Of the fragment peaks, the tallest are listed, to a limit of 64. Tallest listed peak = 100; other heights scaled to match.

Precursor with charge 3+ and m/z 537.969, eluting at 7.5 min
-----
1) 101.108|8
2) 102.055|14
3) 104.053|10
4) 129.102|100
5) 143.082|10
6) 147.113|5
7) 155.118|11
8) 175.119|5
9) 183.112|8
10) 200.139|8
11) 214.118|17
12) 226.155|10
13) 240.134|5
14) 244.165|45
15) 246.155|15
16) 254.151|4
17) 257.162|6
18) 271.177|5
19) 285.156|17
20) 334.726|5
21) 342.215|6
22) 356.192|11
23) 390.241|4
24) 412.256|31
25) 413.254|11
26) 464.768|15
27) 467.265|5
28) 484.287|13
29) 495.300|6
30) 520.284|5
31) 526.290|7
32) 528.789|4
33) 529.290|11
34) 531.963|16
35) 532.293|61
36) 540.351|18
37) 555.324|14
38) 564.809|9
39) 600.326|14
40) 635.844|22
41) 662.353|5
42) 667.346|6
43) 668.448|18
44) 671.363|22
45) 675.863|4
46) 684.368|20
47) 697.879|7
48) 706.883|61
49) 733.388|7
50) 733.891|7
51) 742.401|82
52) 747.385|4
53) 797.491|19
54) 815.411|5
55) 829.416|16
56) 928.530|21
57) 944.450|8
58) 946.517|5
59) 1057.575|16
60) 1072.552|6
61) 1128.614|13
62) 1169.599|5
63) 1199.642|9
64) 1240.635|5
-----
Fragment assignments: 101.108 (a1); 102.055 (imm E); 104.053 (imm M); 129.102 (y1-H2O); 143.082 (int. AA); 147.113 (y1); 183.112 (b2-NH3); 200.139 (b2); 214.118 (int. AAA); 226.155 (y2-H2O); 244.165 (y2); 254.151 (b3-NH3); 271.177 (b3); 285.156 (int. AAAA); 334.726 (y6(2+)); 342.215 (b4); 390.241 (y7-H2O(2+)); 412.256 (y4); 413.254 (b5); 464.768 (y8(2+)); 467.265 (b6-NH3); 484.287 (b6); 520.284 (y9-H2O(2+)); 529.290 (y9(2+)); 531.963 (precursor-H2O(3+)); 532.293 (precursor-NH3(3+)); 540.351 (y5); 555.324 (b7); 564.809 (y10(2+)); 600.326 (y11(2+)); 635.844 (y12(2+)); 662.353 (y13-H2O(2+)); 667.346 (b8-NH3); 668.448 (y6); 671.363 (y13(2+)); 675.863 (b14-H2O(2+)); 684.368 (b8); 697.879 (y14-H2O(2+)); 706.883 (y14(2+)); 733.388 (b15(2+)); 733.891 (y15-NH3(2+)); 742.401 (y15(2+)); 797.491 (y7); 815.411 (b9); 928.530 (y8); 944.450 (b10); 1057.575 (y9); 1072.552 (b11); 1128.614 (y10); 1199.642 (y11)
Putative peptide: KAAAAAAEMEKKPAPK
Assignment confidence: 99%
Modified residues: none | Elemental formula: C70H122N20O21S | Share of listed intensity explained: 89% | Cleavages seen: 14 of 15 | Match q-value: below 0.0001 | Neutral mass: 1610.885 Da | Order not shown by the fragments: P13-A14

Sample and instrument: The sample material stems from Akkermansia muciniphila ATCC BAA-835. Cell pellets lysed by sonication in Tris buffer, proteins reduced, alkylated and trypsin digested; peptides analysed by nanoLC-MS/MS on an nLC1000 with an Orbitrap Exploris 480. Peptides were produced with trypsin as the protease. Run on Orbitrap Exploris 480, fragmented with HCD.